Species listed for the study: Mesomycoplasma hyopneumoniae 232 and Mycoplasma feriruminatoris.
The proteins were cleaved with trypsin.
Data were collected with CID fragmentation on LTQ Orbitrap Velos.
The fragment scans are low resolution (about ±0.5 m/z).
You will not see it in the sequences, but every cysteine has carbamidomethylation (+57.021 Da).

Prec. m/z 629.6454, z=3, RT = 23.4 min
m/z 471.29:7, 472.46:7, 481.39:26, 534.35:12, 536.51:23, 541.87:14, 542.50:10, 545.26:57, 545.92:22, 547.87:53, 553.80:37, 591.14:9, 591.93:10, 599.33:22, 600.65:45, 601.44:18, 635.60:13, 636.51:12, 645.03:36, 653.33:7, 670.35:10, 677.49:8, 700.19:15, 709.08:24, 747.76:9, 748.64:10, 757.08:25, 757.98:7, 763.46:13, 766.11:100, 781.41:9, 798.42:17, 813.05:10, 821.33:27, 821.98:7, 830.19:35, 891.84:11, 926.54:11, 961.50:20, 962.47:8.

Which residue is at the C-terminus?
Lysine, symbol K.

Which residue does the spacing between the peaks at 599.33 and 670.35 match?
The difference is 71.02, which corresponds to alanine (A), residue mass 71.04.

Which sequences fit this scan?
DLQNQAQKPTQTSDQGK
How sure: 99%
Alternatives: none

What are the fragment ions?
m/z 471.29: b4
m/z 472.46: y9-H2O^2
m/z 481.39: y9^2
m/z 534.35: y5
m/z 536.51: y10-H2O^2
m/z 545.26: y10^2
m/z 553.80: y15^3 or b10-H2O^2
m/z 599.33: b5
m/z 645.03: y12^2
m/z 653.33: b6-NH3
m/z 670.35: b6
m/z 677.49: b12^2
m/z 709.08: y13^2
m/z 763.46: y7
m/z 766.11: y14^2
m/z 781.41: b7-NH3
m/z 798.42: b7
m/z 830.19: y15^2
m/z 926.54: b8
m/z 961.50: y9
m/z 962.47: y9 iso1